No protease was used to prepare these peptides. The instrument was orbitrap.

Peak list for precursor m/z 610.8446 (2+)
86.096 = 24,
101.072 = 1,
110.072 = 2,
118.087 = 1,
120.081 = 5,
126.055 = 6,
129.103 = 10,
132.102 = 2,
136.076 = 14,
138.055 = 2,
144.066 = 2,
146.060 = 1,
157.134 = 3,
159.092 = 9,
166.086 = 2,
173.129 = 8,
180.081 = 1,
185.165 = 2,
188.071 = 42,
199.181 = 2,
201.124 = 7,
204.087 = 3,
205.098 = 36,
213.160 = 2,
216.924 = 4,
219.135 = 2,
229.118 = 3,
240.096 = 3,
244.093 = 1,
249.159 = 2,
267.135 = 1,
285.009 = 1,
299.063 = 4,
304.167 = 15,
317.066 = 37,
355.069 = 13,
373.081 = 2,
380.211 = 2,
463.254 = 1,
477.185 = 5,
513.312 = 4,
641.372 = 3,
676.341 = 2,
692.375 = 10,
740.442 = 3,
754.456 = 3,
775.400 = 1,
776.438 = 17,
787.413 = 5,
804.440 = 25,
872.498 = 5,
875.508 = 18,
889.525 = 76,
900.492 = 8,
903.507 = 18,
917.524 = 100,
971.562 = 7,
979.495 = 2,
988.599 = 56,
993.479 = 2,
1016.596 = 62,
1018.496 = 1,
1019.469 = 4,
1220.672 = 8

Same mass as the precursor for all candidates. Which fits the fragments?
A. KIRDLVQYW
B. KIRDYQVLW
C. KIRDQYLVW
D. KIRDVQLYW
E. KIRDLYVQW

C
Matched b and y ions per candidate: 4 for A, 6 for B, 8 for C, 5 for D and 4 for E.

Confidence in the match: very strong
Labelled peaks:
* 205.098 = y1
* 304.167 = y2
* 979.495 = y7
* 513.312 = b4
* 641.372 = b5
* 804.440 = b6
* 917.524 = b7
* 1016.596 = b8
* 787.413 = b6-NH3
* 900.492 = b7-NH3
* 776.438 = a6
* 889.525 = a7
* 988.599 = a8
* 185.165 = int LV-CO
* 213.160 = int LV
* 244.093 = int DQ
* 86.096 = immonium L/I
* 101.072 = immonium Q
* 136.076 = immonium Y
* 159.092 = immonium W